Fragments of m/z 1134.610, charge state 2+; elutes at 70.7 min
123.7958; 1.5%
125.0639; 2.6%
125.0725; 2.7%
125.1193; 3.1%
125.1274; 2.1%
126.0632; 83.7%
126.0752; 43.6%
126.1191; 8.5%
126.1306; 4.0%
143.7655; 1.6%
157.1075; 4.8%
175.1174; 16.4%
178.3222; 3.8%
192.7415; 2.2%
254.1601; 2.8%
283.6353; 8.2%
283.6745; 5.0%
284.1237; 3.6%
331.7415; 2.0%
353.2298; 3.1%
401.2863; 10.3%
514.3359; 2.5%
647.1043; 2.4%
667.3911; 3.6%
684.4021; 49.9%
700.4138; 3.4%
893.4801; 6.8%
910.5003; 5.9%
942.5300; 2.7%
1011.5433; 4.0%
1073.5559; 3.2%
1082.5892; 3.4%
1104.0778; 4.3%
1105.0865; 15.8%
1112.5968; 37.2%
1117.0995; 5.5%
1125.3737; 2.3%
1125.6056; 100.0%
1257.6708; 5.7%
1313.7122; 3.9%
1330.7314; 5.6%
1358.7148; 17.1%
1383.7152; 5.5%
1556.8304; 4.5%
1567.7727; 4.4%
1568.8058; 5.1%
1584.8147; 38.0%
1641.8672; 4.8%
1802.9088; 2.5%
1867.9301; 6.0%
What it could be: {"RPVIYAGQGMLATPEGPELLR": "confident"}
Chemical formula: C101H166N28O29S | Calculated monoisotopic mass: 2267.2096 Da | Explained intensity: 55% | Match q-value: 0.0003 | Measured neutral mass: 2267.205 Da
What each peak is:
123.7958; 1.5% (?)
125.0639; 2.6% (?)
125.0725; 2.7% (?)
125.1193; 3.1% (?)
125.1274; 2.1% (?)
126.0632; 83.7% (?)
126.0752; 43.6% (?)
126.1191; 8.5% (?)
126.1306; 4.0% (?)
143.7655; 1.6% (?)
157.1075; 4.8% (y1-H2O)
175.1174; 16.4% (y1)
178.3222; 3.8% (?)
192.7415; 2.2% (?)
254.1601; 2.8% (b2)
283.6353; 8.2% (?)
283.6745; 5.0% (?)
284.1237; 3.6% (int(PEG))
331.7415; 2.0% (?)
353.2298; 3.1% (b3)
401.2863; 10.3% (y3)
514.3359; 2.5% (?)
647.1043; 2.4% (?)
667.3911; 3.6% (?)
684.4021; 49.9% (y6)
700.4138; 3.4% (b6)
893.4801; 6.8% (y8-NH3)
910.5003; 5.9% (y8)
942.5300; 2.7% (?)
1011.5433; 4.0% (y9)
1073.5559; 3.2% (b10)
1082.5892; 3.4% (y10)
1104.0778; 4.3% (?)
1105.0865; 15.8% (?)
1112.5968; 37.2% (?)
1117.0995; 5.5% (?)
1125.3737; 2.3% (?)
1125.6056; 100.0% (p-H2O++)
1257.6708; 5.7% (b12)
1313.7122; 3.9% (?)
1330.7314; 5.6% (a13)
1358.7148; 17.1% (b13)
1383.7152; 5.5% (y13)
1556.8304; 4.5% (a15)
1567.7727; 4.4% (b15-NH3)
1568.8058; 5.1% (y15)
1584.8147; 38.0% (b15)
1641.8672; 4.8% (?)
1802.9088; 2.5% (y17)
1867.9301; 6.0% (b18)

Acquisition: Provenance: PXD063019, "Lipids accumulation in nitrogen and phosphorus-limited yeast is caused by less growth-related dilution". Species listed for the study: Yarrowia lipolytica and Rhodotorula toruloides. Sample conditions: strain: IFO0880; material: cells; method: label-free data-dependent acquisition, Orbitrap Fusion Lumos. enzyme=trypsin. Peptides were fragmented with HCD.